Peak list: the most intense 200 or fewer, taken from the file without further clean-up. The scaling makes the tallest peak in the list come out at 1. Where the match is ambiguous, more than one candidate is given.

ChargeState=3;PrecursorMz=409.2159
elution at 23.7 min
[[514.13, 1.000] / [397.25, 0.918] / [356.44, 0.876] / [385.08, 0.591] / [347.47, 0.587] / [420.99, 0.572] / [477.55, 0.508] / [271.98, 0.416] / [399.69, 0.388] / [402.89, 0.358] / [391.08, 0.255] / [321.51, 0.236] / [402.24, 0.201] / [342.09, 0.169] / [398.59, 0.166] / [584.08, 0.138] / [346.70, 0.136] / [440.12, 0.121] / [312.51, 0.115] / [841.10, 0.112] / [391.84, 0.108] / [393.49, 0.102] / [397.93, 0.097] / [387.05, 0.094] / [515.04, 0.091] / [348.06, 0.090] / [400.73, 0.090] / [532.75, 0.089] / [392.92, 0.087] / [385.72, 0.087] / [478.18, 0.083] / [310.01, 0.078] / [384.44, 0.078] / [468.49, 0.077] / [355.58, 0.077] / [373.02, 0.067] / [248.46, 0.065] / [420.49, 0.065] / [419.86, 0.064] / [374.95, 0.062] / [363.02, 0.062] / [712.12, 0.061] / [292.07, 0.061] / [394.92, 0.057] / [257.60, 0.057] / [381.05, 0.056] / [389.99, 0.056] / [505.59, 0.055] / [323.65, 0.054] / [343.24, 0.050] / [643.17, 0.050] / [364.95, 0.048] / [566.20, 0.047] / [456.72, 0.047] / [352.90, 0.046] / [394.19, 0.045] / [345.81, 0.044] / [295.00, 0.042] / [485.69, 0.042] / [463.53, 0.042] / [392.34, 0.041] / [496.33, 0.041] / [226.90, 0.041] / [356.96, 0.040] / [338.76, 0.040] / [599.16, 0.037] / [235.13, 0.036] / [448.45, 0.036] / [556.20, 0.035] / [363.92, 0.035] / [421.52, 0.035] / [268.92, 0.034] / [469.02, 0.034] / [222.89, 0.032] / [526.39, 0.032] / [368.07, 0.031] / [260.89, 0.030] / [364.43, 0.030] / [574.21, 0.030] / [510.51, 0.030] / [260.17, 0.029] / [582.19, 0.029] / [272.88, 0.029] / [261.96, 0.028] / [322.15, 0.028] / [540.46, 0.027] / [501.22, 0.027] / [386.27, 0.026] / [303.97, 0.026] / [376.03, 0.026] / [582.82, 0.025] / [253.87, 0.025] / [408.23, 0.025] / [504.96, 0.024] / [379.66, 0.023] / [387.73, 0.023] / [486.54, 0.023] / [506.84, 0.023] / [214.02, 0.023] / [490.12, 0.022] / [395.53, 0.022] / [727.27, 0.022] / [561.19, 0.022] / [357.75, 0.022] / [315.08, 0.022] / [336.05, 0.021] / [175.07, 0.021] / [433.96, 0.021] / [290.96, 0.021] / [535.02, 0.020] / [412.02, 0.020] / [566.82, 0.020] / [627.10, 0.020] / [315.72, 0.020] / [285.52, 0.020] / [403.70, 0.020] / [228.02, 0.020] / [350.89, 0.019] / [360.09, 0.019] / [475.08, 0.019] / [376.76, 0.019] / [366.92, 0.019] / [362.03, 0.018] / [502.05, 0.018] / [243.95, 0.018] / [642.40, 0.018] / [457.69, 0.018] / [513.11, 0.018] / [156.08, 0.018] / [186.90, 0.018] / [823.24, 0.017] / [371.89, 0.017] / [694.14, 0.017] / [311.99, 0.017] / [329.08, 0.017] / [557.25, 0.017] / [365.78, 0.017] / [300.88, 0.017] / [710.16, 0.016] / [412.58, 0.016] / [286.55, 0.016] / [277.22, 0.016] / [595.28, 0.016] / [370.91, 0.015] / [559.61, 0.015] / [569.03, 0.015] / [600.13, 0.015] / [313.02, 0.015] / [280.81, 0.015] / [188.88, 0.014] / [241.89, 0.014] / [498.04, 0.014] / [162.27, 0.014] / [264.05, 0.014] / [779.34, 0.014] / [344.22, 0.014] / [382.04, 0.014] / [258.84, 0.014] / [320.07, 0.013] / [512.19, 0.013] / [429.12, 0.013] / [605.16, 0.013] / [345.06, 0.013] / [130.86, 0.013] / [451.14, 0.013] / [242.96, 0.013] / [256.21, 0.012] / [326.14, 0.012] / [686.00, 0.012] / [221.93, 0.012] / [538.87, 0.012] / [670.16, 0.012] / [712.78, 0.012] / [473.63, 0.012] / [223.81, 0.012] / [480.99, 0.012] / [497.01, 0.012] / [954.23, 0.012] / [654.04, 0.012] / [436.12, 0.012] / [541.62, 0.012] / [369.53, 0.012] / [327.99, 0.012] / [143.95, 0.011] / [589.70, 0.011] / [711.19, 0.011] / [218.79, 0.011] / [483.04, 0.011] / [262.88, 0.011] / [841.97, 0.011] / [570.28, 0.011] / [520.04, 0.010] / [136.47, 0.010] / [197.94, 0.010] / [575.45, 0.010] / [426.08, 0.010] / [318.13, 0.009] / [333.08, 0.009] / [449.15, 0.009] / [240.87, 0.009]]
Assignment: PGERGSQEIPR
Probability: 0.90
PTMs: none
Monoisotopic mass: 1224.6211 Da
Intensity explained: 41%
Backbone bonds with an ion: 5 of 10
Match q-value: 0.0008
From protein: Transmembrane protein 200C (TMEM200C, A6NKL6)
Protein positions: 405-415
Peaks accounted for: 514.13 [y4] | 356.44 [b7^2] | 385.08 [y3] | 347.47 [b7-18^2] | 420.99 [b8^2] | 477.55 [b9^2] | 271.98 [y2] | 321.51 [y5^2] | 584.08 [b6] | 440.12 [b4] | 312.51 [y5-18^2] | 841.10 [b8] | 393.49 [y7^2] | 515.04 [y4 M+1] | 841.97 [b8 M+1]

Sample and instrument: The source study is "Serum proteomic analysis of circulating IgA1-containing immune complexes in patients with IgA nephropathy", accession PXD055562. Sample from Homo sapiens. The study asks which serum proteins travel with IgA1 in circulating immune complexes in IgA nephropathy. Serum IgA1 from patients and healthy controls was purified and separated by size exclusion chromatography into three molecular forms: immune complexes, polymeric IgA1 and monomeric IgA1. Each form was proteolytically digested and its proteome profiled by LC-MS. The peptides come from proteins digested with trypsin. The data come from LTQ Orbitrap Velos. Low-resolution MS/MS; allow 0.5 m/z on fragment masses.